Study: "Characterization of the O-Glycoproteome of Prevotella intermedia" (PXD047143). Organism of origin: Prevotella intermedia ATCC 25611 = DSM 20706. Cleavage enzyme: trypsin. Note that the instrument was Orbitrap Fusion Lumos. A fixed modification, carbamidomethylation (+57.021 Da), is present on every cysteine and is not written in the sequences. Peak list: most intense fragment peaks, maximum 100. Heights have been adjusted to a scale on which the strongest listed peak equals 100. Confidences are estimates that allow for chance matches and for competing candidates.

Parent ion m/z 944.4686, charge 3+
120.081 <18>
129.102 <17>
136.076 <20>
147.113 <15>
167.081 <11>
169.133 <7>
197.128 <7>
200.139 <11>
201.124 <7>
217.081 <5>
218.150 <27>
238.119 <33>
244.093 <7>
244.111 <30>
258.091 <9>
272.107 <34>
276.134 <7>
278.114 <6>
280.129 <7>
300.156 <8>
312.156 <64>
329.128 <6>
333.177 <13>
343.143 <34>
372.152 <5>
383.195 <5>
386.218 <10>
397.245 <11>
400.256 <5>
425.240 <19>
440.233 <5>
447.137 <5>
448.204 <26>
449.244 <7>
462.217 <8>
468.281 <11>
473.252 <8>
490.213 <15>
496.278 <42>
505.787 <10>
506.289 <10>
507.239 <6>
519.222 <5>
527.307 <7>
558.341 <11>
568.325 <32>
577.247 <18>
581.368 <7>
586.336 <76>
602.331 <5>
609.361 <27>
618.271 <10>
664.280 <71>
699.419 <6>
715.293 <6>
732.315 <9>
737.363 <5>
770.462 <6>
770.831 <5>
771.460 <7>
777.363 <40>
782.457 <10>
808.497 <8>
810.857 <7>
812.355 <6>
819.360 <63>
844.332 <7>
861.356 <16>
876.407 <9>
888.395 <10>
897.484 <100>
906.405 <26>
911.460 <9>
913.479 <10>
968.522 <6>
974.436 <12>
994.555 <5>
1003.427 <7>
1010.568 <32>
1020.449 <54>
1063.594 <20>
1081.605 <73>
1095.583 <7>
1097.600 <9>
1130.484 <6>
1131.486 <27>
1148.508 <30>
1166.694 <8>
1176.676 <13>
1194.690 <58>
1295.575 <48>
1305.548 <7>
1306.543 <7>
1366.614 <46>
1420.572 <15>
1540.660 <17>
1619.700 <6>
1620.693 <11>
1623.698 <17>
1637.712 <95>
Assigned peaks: no ion series assigned
Suggested sequence: no confident match